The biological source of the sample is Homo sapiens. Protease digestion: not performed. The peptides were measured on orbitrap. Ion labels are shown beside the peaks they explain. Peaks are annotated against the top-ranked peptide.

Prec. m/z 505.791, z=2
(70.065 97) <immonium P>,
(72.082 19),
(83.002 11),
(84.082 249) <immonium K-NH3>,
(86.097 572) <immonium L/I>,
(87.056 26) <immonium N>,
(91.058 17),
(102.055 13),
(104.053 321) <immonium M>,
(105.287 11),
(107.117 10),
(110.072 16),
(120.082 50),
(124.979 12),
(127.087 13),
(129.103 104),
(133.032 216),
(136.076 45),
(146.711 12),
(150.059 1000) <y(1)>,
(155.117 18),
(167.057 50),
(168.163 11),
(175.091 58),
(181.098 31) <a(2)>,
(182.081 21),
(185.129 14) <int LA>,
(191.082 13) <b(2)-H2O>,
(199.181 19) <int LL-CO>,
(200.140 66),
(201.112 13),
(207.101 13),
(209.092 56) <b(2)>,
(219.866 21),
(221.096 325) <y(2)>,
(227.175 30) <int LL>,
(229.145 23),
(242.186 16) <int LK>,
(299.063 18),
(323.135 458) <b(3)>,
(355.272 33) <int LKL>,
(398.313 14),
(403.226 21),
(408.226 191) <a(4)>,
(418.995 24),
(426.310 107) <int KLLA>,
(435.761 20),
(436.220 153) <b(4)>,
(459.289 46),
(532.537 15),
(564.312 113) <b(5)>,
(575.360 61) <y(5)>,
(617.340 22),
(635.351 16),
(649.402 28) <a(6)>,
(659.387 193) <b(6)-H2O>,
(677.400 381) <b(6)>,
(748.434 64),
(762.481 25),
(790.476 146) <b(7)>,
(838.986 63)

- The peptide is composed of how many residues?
  Peptide length = 9 residues.

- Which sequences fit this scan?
  (-17.03)-QPNLKLLAM [0.99]

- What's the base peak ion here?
  mz=150.059; ion=y(1); description=the last residue (M), charge 1+

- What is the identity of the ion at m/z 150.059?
  m/z 150.059 is identified as y(1), representing the last residue (M), charge 1+.

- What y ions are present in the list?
  y1, y2 and y5.